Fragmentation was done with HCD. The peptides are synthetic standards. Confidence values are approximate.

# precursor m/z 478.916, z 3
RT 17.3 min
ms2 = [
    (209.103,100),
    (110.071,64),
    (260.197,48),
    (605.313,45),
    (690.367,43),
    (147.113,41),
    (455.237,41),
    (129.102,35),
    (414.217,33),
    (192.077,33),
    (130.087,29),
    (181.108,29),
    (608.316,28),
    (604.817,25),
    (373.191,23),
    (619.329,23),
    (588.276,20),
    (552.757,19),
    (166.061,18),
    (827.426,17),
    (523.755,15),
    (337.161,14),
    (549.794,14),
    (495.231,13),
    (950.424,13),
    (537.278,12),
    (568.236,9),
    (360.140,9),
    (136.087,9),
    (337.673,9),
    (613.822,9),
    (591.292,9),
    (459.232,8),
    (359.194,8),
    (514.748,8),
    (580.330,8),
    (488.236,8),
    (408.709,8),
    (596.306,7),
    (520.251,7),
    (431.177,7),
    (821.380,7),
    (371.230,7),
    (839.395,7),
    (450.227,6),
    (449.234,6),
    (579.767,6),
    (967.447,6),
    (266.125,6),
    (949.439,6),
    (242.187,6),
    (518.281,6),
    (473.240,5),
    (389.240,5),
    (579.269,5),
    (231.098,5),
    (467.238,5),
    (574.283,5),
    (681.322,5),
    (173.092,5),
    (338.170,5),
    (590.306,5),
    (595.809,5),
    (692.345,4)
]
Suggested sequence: AHQTGIHATEELK, probability 99%
Molecular formula: C61H99N19O21 | Theoretical neutral mass: 1433.7263 Da | Explained intensity: 79% | Measured neutral mass: 1433.726 Da | Order not fixed by the main ion series: T4-G5
Matched peaks: y1 = 147.113, y2 = 260.197, y3 = 389.240, y4 = 518.281, y5 = 619.329, y6 = 690.367, y7 = 827.426, y7++ = 414.217, y10++ = 549.794, y11++ = 613.822, y12+++ = 455.237, b2 = 209.103, b3 = 337.161, b5 = 495.231, b6 = 608.316, b7++ = 373.191, b8++ = 408.709, b9++ = 459.232, b10++ = 523.755, b11++ = 588.276, y1-H2O = 129.102, y1-NH3 = 130.087, y2-H2O = 242.187, y3-H2O = 371.230, y11-H2O++ = 604.817, y11-NH3++ = 605.313, b6-H2O = 590.306, b6-NH3 = 591.292, b9-H2O++ = 450.227, b10-H2O++ = 514.748, b11-H2O++ = 579.269, b11-NH3++ = 579.767, a2 = 181.108, a5 = 467.238, precursor-NH3+++ = 473.240, internal AT = 173.092, internal TE = 231.098, internal HQ = 266.125, internal TEE = 360.140, internal ATEE = 431.177, imm(H) = 110.071